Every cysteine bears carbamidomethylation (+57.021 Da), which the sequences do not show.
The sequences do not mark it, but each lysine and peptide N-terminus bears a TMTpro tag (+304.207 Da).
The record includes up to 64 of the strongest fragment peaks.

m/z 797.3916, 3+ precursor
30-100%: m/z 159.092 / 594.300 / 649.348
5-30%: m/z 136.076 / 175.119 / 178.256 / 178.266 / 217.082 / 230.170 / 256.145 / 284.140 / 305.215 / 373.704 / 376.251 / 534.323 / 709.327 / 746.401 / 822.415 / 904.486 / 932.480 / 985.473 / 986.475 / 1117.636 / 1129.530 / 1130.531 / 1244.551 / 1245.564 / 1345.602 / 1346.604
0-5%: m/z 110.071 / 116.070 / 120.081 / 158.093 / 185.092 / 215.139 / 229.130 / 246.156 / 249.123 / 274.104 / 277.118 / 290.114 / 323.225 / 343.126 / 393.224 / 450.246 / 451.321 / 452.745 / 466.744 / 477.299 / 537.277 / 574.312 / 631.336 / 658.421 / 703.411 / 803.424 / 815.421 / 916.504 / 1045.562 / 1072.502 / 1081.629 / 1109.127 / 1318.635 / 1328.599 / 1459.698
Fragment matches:
| m/z | ion |
|---|---|
| 120.08 | immonium F |
| 136.08 | immonium Y |
| 158.09 | y1-NH3 |
| 159.09 | immonium W |
| 175.12 | y1 |
| 215.14 | internal LT |
| 217.08 | internal TD |
| 229.13 | y2-NH3 |
| 246.16 | y2 |
| 256.15 | internal PW-CO |
| 274.10 | internal TGD |
| 284.14 | internal PW |
| 305.22 | cleaved tag |
| 376.25 | b1 |
| 393.22 | y3 |
| 450.25 | y4 |
| 477.30 | b2 |
| 534.32 | b3 |
| 537.28 | y5 |
| 594.30 | y6 |
| 631.34 | b4-H2O |
| 649.35 | b4 |
| 709.33 | y7 |
| 746.40 | b5 |
| 822.42 | y8 |
| 904.49 | a6 |
| 932.48 | b6 |
| 985.47 | y9 |
| 986.48 | y9 isotope |
| 1045.56 | b7 |
| 1072.50 | y10 |
| 1129.53 | y11 |
| 1130.53 | y11 isotope |
| 1244.55 | y12 |
| 1345.60 | y13 |
Top candidate: ATGDPWLTDGSYLDGSGFAR
Probability correct: 0.99
Competing matches: none in contention
Calculated mass: 2389.1511 Da
Precursor mass error: +0.8 ppm
Explained intensity: 77%
Measured neutral mass: 2389.153 Da

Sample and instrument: Material from Mus musculus was analysed. The sample: material: heart. The proteins had been digested by trypsin. Recorded with HCD fragmentation (instrument: Orbitrap Fusion Lumos).